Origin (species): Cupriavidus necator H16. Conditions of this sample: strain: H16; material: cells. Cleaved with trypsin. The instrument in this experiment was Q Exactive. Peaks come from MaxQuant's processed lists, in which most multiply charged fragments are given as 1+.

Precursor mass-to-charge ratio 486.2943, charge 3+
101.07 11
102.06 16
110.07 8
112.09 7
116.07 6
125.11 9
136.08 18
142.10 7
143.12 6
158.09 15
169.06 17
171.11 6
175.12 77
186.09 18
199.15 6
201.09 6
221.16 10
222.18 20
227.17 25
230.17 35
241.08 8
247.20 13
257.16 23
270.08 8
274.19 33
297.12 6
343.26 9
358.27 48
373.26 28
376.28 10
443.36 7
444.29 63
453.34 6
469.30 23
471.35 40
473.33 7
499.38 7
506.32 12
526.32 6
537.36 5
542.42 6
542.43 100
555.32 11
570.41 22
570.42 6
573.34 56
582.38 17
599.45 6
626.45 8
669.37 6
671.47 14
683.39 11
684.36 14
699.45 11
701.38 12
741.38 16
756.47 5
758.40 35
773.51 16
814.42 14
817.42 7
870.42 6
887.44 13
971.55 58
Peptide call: K[TMT6plex]LVEGQEAVVR
P(correct): 90%
Other possibilities: [TMT6plex]-KLVEGQEAVVR (10%)
The doubt is over which residue is modified.
Precursor mass error: -0.1 ppm
Share of listed intensity explained: 53%
Cleavages seen: 7 of 10
Protein match: DNA starvation/stationary phase protection protein (H16_A3108, Q0K738)
Residues: 111-121
Protein's organism: Cupriavidus necator
Measured neutral mass: 1455.861 Da
Annotation (top candidate):
imm(Q)	101.07
imm(E)	102.06
imm(R-NH3)	112.09
internal AV-CO	143.12
y1-NH3	158.09
internal AV	171.11
y1	175.12
internal GQ	186.09
internal VV	199.15
internal EA	201.09
b2-H2O++	227.17
intact tag	230.17
y2-NH3	257.16
y2	274.19
y3	373.26
a2	443.36
y4	444.29
b2-H2O	453.34
b2	471.35
a3	542.43
y5-H2O	555.32
b3	570.42
y5	573.34
y6-H2O	683.39